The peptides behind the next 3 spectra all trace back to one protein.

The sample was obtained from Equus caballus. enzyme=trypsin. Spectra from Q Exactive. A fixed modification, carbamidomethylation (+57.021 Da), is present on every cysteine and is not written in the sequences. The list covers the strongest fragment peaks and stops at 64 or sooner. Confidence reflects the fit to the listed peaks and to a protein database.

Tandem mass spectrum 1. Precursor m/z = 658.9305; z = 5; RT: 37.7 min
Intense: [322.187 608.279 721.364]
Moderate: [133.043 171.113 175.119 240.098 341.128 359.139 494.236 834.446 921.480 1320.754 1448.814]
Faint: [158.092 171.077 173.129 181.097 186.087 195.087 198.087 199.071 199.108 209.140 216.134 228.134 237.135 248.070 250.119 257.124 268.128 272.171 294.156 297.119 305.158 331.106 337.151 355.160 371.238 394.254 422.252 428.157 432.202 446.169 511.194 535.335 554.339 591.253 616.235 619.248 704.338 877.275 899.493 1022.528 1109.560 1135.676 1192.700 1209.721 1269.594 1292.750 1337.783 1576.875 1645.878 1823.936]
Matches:
* KGHVLFRPTVGQQQSCPTCSTSLLNGDFR - 0.99
Peak annotations: 133.04: Imm-C(cam), 158.09: y1-NH3, 171.11: PT-CO internal, 175.12: y1, 181.10: PT-H2O internal, 186.09: GQ internal, 195.09: GH internal, 199.11: PT internal, 209.14: HV-CO internal, 228.13: LN internal, 237.14: HV internal, 248.07: SC internal, 257.12: QQ internal, 294.16: GHV internal, 305.16: y2-NH3, 322.19: y2, 341.13: CPT-H2O internal, 359.14: CPT internal, 394.25: a4, 422.25: b4, 446.17: SCPT internal, 494.24: y4, 535.34: b5, 591.25: y5-NH3, 608.28: y5, 704.34: y6-NH3, 721.36: y6, 834.45: y7, 921.48: y8, 1022.53: y9, 1109.56: y10, 1135.68: b10, 1192.70: b11, 1269.59: y11, 1320.75: b12, 1448.81: b13, 1576.88: b14, 1823.94: b16

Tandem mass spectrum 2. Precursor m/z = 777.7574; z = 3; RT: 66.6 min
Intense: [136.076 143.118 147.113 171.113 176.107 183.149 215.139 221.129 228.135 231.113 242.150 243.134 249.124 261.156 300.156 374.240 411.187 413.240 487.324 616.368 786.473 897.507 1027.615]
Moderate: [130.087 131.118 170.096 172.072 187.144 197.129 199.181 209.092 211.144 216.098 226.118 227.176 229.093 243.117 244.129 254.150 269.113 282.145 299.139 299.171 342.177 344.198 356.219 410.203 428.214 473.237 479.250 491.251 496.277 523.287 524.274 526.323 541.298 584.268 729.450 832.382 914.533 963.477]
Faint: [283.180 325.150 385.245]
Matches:
* FTLEGSTNLNGGLLQGIEILNK - 0.99
Peak annotations: 130.09: y1-NH3, 143.12: GL-CO internal, 147.11: y1, 171.11: GL internal, 172.07: NG internal, 187.14: TL-CO internal, 197.13: TL-H2O internal, 199.18: LL-CO internal, 215.14: TL internal, 216.10: TN internal, 221.13: a2, 227.18: LL internal, 228.14: NL internal, 229.09: NGG internal, 231.11: b2-H2O, 242.15: LQ internal, 243.13: LE internal, 244.13: y2-NH3, 249.12: b2, 261.16: y2, 282.15: LEG-H2O internal, 299.17: LQG internal, 300.16: LEG internal, 342.18: NLN internal, 344.20: b3-H2O, 356.22: IEI internal, 374.24: y3, 413.24: GIEI internal, 428.21: QGIE internal, 473.24: b4-H2O, 487.32: y4, 491.25: b4, 616.37: y5, 729.45: y6, 786.47: y7, 832.38: b8-H2O, 897.51: y8-NH3, 914.53: y8, 963.48: b9, 1027.62: y9

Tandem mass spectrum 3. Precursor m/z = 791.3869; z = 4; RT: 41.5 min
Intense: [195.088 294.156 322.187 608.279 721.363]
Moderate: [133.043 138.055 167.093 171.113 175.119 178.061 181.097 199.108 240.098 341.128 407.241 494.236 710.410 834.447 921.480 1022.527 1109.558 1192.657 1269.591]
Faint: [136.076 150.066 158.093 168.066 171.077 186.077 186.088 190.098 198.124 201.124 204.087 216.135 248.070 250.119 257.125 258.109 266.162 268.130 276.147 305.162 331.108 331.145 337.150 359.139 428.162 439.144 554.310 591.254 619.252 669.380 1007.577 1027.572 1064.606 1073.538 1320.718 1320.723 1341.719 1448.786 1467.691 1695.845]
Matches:
* GHVLFRPTVGQQQSCPTCSTSLLNGDFR - 0.99
Peak annotations: 133.04: Imm-C(cam), 158.09: y1-NH3, 167.09: a2, 171.11: PT-CO internal, 175.12: y1, 181.10: PT-H2O internal, 186.09: GQ internal, 195.09: b2, 199.11: PT internal, 201.12: TV internal, 248.07: SC internal, 257.13: QQ internal, 266.16: a3, 276.15: b3-H2O, 294.16: b3, 305.16: y2-NH3, 322.19: y2, 341.13: CPT-H2O internal, 359.14: CPT internal, 407.24: b4, 494.24: y4, 554.31: b5, 591.25: y5-NH3, 608.28: y5, 710.41: b6, 721.36: y6, 834.45: y7, 921.48: y8, 1007.58: b9, 1022.53: y9, 1064.61: b10, 1109.56: y10, 1192.66: b11, 1269.59: y11, 1320.72: b12, 1448.79: b13, 1467.69: y13, 1695.85: b15

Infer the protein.
Inter-alpha-trypsin inhibitor heavy chain H1 (ITIH1, A0A9L0S1S1).

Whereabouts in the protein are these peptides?
KGHVLFRPTVGQQQSCPTCSTSLLNGDFR (228-256), GHVLFRPTVGQQQSCPTCSTSLLNGDFR (229-256), FTLEGSTNLNGGLLQGIEILNK (361-382).

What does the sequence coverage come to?
Coverage 6% (51/908 residues).